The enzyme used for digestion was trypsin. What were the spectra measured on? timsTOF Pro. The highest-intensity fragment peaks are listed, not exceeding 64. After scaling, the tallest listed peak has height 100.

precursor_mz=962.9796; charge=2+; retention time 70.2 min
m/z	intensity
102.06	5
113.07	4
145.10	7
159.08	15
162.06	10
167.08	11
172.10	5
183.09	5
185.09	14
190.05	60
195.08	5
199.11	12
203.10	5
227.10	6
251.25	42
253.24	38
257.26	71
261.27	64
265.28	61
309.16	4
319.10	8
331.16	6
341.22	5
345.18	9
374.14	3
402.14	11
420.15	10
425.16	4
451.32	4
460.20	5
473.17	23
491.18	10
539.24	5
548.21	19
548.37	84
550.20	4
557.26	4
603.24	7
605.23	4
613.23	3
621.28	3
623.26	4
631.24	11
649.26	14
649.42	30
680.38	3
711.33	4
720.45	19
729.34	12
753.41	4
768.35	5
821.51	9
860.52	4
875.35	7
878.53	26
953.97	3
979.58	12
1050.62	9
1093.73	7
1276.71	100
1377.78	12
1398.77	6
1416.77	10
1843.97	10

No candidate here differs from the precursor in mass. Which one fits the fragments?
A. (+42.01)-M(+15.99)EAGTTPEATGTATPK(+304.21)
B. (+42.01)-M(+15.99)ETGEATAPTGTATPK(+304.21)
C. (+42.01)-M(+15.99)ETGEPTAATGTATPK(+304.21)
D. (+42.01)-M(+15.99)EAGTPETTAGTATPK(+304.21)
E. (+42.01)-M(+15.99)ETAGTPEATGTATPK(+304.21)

E; (+42.01)-M(+15.99)ETAGTPEATGTATPK(+304.21). b and y ion matches: 14 for A, 11 for B, 13 for C, 11 for D and 17 for E.

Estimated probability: 99%
Peak identities: y10 at 1276.71 | y2 at 548.37 | b1 at 190.05 | y3 at 649.42 | y6 at 878.53 | b4-H2O at 473.17 | y4 at 720.45 | b5 at 548.21 | internal-GT at 159.08 | b6 at 649.26 | internal-TP at 199.11 | y7 at 979.58 | b3-H2O at 402.14 | b6-H2O at 631.24 | y12-H2O at 1416.77 | b4 at 491.18 | a1 at 162.06 | b3 at 420.15 | y8 at 1050.62 | y5 at 821.51 | b2 at 319.10 | b8 at 875.35 | internal-PE at 227.10 | internal-TAGT at 331.16 | imm. E at 102.06 | y1 at 451.32 | y6-H2O at 860.52 | internal-PEATGT at 557.26 | y13^2+ at 753.41 | precursor-H2O^2+ at 953.97 | y11-H2O^2+ at 680.38